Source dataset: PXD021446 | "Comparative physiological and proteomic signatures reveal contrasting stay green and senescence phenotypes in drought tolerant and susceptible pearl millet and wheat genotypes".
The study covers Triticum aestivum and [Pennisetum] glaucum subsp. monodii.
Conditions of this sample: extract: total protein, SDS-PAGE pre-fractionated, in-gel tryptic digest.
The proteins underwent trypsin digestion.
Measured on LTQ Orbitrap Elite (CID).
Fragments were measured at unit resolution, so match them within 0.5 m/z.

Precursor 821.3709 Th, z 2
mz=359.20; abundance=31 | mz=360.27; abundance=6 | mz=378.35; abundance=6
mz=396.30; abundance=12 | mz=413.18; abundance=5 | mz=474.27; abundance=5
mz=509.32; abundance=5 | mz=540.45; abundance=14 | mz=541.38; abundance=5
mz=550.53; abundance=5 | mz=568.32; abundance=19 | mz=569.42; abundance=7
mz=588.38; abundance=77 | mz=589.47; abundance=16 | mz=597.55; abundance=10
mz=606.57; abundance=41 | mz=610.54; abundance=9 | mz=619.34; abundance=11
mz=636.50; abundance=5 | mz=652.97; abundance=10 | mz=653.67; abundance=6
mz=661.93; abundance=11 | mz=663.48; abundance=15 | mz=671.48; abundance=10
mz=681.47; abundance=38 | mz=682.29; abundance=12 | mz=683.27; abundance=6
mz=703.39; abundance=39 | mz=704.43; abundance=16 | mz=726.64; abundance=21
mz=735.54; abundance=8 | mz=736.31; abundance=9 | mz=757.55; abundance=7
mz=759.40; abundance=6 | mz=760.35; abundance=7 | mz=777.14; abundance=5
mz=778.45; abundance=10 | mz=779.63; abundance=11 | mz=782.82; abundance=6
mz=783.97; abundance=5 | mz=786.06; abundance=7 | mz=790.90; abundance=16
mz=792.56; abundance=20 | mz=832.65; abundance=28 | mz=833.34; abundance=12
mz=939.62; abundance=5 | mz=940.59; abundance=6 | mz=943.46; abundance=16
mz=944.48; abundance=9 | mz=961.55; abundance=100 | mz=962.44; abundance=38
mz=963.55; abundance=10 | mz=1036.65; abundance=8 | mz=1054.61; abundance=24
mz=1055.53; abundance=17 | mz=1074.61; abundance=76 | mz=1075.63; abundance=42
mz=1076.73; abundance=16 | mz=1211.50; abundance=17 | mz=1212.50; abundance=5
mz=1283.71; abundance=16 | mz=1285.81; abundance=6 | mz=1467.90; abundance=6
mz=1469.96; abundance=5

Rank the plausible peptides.
1) ATEEHLEEDGGDIAR, probability 0.99

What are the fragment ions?
359.20  y3
360.27  y3 isotope
413.18  b4-H2O
474.27  y4
540.45  a5
568.32  b5
569.42  b5 isotope
588.38  y6
589.47  y6 isotope
597.55  y11-H2O++
606.57  y11++
661.93  y12-H2O++
663.48  b6-H2O
681.47  b6
682.29  b6 isotope
703.39  y7
704.43  y7 isotope
726.64  y13-H2O++
735.54  y13++
777.14  y14-H2O++
786.06  y14++
792.56  b7-H2O
832.65  y8
939.62  b8
943.46  y9-H2O
944.48  y9-H2O isotope
961.55  y9
962.44  y9 isotope
1036.65  b9-H2O
1054.61  b9
1055.53  b9 isotope
1074.61  y10
1075.63  y10 isotope
1211.50  y11
1212.50  y11 isotope
1283.71  b12
1467.90  b14

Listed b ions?
b5, b6, b8, b9, b12 and b14.